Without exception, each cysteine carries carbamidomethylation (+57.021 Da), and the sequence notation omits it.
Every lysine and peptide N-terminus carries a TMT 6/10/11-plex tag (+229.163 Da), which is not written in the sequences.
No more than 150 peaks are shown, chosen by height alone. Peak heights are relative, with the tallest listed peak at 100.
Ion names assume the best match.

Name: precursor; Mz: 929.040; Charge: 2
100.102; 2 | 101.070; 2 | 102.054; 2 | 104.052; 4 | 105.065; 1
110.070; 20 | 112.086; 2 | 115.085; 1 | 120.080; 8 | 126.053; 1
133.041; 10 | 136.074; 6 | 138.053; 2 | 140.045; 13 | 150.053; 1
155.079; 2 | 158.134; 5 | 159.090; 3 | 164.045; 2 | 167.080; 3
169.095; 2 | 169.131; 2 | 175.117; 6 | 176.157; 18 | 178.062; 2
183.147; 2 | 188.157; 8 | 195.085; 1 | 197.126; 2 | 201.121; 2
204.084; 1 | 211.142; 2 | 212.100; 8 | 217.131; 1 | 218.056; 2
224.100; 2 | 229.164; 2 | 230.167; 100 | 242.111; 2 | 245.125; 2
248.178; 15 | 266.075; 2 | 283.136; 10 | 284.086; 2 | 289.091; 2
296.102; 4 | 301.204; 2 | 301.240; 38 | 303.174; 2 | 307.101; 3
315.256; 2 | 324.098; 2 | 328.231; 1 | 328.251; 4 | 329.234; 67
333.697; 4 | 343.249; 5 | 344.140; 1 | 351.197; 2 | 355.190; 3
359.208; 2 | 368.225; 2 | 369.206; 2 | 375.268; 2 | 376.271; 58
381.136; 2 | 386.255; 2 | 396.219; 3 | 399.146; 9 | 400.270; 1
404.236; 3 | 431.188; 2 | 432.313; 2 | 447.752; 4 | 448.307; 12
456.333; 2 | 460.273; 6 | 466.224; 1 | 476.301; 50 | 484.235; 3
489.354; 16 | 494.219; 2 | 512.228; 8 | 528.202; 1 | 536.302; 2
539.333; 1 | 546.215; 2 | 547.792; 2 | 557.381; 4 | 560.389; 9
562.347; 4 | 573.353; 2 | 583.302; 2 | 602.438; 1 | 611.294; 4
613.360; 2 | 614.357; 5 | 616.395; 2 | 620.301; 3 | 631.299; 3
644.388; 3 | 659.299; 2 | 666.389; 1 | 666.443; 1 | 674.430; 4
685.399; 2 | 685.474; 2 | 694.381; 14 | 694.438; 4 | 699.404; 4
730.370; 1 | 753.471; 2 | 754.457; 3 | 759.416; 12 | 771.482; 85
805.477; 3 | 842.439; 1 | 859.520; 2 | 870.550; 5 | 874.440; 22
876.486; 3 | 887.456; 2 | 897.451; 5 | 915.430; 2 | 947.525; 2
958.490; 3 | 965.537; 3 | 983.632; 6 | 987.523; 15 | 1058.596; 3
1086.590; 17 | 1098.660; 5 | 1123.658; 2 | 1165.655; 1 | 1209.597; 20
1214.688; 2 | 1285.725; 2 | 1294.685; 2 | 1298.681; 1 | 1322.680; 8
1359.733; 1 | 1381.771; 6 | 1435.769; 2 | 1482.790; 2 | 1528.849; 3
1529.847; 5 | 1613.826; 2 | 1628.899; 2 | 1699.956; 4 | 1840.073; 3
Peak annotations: F immonium 120.080, int. PA 169.095, int. VP-28 169.131, int. VP 197.126, int. PN 212.100, int. FP-28 217.131, tag ion 230.167, int. FP 245.125, int. PNA 283.136, a1 301.240, b1 329.234, int. DDL 344.140, y1 376.271, int. PNAI 396.219, int. PADD 399.146, int. FPAD 431.188, a2 448.307, b2 476.301, y2 489.354, int. PADDL 512.228, y3 560.389, b3 573.353, int. PADDLV 611.294, a4 616.395, b4 644.388, y4 674.430, y5-17 754.457, b5 759.416, y5 771.482, y6 870.550, b6 874.440, y7 983.632, b7 987.523, a8 1058.596, b8 1086.590, y8 1098.660, y11 1381.771, y12 1528.849
Assignment: VFPADDLVPNAIK - 0.99
Modifications: only the fixed ones | Monoisotopic mass: 1856.0813 Da | Bonds covered: 12 of 12 | Protein match: Enoyl-CoA hydratase, mitochondrial (NEMVEDRAFT_v1g108550, A7S886) | Protein's organism: Nematostella vectensis

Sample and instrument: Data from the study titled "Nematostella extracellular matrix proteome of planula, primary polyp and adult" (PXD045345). Sample source (organism): Nematostella vectensis. Experimental condition: material: decellularized mesoglea (extracellular matrix). The proteins underwent trypsin digestion. For these measurements the instrument was Q Exactive.